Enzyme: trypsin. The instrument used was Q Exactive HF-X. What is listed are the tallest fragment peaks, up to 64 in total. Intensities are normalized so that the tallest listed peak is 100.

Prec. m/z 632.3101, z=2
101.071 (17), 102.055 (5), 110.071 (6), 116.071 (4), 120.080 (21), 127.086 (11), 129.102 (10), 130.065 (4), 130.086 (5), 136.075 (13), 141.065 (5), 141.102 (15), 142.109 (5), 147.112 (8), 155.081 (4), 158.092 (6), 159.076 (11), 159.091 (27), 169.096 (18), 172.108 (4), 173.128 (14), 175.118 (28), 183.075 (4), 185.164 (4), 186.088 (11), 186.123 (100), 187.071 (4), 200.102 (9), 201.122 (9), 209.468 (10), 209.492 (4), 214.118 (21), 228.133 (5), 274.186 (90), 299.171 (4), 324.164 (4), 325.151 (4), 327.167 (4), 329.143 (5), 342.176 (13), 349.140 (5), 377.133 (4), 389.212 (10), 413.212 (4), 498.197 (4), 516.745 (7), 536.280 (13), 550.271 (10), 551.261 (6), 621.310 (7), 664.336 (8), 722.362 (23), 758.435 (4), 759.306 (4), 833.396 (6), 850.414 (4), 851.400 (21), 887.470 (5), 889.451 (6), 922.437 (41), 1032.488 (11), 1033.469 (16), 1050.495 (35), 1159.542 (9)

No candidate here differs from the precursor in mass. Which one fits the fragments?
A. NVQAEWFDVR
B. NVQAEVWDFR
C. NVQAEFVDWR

A, sequence NVQAEWFDVR.

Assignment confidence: very high, 99%
Fragment ions: a2 = 186.12 | y2 = 274.19 | y7 = 922.44 | y8 = 1050.50 | y1 = 175.12 | Imm-W = 159.09 | y5 = 722.36 | b2 = 214.12 | Imm-F = 120.08 | y6 = 851.40 | Imm-Q = 101.07 | y8-NH3 = 1033.47 | b3 = 342.18 | y4 = 536.28 | y8-H2O = 1032.49 | y3 = 389.21 | int. QA = 200.10 | y8-H2O++ = 516.75 | y1-NH3 = 158.09 | y6-H2O = 833.40 | Imm-E = 102.06 | int. QAE = 329.14 | int. VQ = 228.13 | b3-NH3 = 325.15 | int. VQA = 299.17 | int. QA-CO = 172.11 | b4 = 413.21 | b3-H2O = 324.16